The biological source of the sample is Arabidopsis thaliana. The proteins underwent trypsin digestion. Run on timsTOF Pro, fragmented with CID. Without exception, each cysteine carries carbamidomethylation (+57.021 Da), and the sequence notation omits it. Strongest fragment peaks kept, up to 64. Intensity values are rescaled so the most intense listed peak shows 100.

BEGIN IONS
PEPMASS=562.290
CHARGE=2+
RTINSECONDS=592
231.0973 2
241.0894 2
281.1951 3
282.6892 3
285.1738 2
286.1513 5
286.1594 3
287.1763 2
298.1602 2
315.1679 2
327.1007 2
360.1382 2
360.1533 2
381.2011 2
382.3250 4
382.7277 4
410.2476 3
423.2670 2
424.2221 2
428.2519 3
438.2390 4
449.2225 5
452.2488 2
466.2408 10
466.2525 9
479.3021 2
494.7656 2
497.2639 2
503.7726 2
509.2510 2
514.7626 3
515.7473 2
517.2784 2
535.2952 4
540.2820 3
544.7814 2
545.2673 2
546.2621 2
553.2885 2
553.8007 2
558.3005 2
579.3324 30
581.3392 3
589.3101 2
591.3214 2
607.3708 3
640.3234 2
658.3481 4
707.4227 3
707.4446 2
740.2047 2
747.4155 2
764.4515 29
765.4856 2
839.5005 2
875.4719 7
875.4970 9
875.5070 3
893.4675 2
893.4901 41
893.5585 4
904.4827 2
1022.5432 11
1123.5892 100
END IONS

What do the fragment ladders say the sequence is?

The precursor, m/z 562.290 with charge state 2+, has neutral mass 1122.565 Da.

The y series goes from the C-terminus, and its starting value is water plus a proton (19.018):
y? 466.2408: +447.2230 = an unresolved gap
y? 579.3324: +113.0916 = L/I
y? 707.4227: +128.0903 = K
y? 764.4515: +57.0288 = G
y? 893.4901: +129.0386 = E
y? 1022.5432: +129.0531 = E
What remains between the final y ion and the whole peptide (MH+)? 101.03 = T

b ions read from the N-terminal end; the starting point is a proton (1.007):
b2 231.0973: +230.0900 = a gap that fits E + T, or M + V (order open)
b3 360.1382: +129.0409 = E
b5 545.2673: +185.1291 = a gap that fits G + K (order open)
b6 658.3481: +113.0808 = L/I
From the last b ion to the whole peptide (MH+ - H2O): 447.21 = an unresolved gap

Combined: TEEGKL[gap 447.2230]. These steps give only the mass of each gap. L is written for L/I.

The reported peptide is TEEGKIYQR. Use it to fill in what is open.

The gap of 447.2230 is YQR, calculated 447.223.
Total: 1122.567 Da calculated, 1122.565 Da from the precursor.

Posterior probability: 99%
Interpreted peaks:
231.0973 b2
286.1513 y2-NH3
315.1679 int(EGK)
360.1382 b3
382.7277 y6 2+
428.2519 int(EGKI)
438.2390 y7-H2O 2+
449.2225 y3-NH3
466.2408 y3
545.2673 b5
553.2885 precursor-H2O 2+
579.3324 y4
640.3234 b6-H2O
658.3481 b6
707.4227 y5
747.4155 y6-NH3
764.4515 y6
875.4719 y7-H2O
893.4901 y7
1022.5432 y8
1123.5892 precursor